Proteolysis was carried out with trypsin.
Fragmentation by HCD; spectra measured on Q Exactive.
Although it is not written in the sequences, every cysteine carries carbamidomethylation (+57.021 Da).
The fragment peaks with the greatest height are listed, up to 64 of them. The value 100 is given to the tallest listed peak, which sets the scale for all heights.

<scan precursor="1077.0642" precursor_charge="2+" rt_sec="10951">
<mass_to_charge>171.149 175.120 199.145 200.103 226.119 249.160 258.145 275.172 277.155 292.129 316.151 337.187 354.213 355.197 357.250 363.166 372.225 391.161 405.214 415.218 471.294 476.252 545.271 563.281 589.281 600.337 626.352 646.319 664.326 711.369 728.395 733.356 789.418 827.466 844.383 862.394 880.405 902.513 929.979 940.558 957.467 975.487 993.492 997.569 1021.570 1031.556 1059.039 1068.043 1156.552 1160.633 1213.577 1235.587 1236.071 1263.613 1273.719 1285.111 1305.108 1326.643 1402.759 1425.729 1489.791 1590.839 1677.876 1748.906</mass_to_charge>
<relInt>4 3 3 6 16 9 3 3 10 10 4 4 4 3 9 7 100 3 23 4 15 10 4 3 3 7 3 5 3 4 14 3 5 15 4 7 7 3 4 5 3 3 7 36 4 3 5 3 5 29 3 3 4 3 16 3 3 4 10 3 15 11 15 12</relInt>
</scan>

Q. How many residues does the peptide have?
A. Residues: 19.

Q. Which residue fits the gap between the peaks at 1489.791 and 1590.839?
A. The peaks are 101.048 apart, matching threonine (T) with residue mass 101.048.

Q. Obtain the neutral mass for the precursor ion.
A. 2152.114 Da, from (m/z − 1.00728) × 2.

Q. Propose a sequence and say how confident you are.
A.
  IYQASTSELYGLVQEVPQK, 99%

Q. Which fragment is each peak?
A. 200.103 = internal QA | 226.119 = internal PQ | 249.160 = a2 | 258.145 = y2-NH3 | 275.172 = y2 | 277.155 = b2 | 292.129 = internal YQ | 354.213 = y3-H2O | 355.197 = y3-NH3 | 363.166 = internal YQA | 372.225 = y3 | 405.214 = b3 | 471.294 = y4 | 476.252 = b4 | 545.271 = b5-H2O | 563.281 = b5 | 600.337 = y5 | 646.319 = b6-H2O | 664.326 = b6 | 711.369 = y6-NH3 | 728.395 = y6 | 733.356 = b7-H2O | 827.466 = y7 | 862.394 = b8-H2O | 880.405 = b8 | 929.979 = y17-H2O++ | 975.487 = b9-H2O | 993.492 = b9 | 997.569 = y9 | 1156.552 = b10 | 1160.633 = y10 | 1213.577 = b11 | 1273.719 = y11 | 1402.759 = y12 | 1425.729 = b13 | 1489.791 = y13 | 1590.839 = y14 | 1677.876 = y15 | 1748.906 = y16